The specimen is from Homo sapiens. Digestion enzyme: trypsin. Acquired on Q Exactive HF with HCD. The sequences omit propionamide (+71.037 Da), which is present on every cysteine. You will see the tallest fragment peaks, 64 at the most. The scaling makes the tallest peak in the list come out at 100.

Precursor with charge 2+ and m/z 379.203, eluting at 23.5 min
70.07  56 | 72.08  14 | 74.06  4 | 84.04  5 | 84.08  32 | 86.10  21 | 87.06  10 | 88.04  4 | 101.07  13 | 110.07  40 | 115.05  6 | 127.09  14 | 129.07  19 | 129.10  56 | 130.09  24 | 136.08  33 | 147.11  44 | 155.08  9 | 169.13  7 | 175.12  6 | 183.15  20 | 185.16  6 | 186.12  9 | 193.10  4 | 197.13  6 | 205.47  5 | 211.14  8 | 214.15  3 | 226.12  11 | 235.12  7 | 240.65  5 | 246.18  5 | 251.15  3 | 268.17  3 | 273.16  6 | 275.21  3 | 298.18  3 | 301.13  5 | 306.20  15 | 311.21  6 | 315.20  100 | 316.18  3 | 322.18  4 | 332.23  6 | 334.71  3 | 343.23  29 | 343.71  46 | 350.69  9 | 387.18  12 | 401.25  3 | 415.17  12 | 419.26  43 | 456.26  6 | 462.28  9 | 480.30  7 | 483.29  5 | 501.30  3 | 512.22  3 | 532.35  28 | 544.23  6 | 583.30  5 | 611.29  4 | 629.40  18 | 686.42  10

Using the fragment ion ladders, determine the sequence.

Converting the precursor at m/z 379.203 (2+) to neutral mass gives 756.391 Da.

Stepping through the y ions from the C-terminus, beginning from water plus a proton (19.018):
y1 147.11: +128.09 = K
y2 246.18: +99.07 = V
y3 343.23: +97.05 = P
y4 480.30: +137.07 = H
Taking the last y ion from MH+ leaves 277.10 = a gap that fits N + Y (order open)

Stepping through the b ions from the N-terminus, beginning from a proton (1.007):
b 115.05: +114.04 = perhaps N, or G + G
b 415.17: +300.12 = a gap that fits H + Y, or N + W (order open)
b 512.22: +97.05 = P
b 611.29: +99.07 = V
End of the b ladder to MH+ - H2O: 128.10 = K

The complement of y 480.30 lies 163.06 from b 115.05: Y

Putting the steps together: {114.04}YHPVK. This is not a full sequence.

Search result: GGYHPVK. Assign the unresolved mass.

Gap 114.04 -> GG (114.043)
The whole peptide comes to 756.392 Da, against 756.391 measured.

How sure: 99%
Matched peaks:
mz,ion
70.07,imm P
129.10,y1-H2O
147.11,y1
110.07,imm H
136.08,imm Y
84.08,imm K-NH3
343.23,y3
130.09,y1-NH3
72.08,imm V
387.18,a4
415.17,b4
87.06,a2
350.69,y6^2
462.28,y4-H2O
480.30,y4
115.05,b2
246.18,y2
583.30,a6
240.65,y4^2
322.18,y5^2
611.29,b6
512.22,b5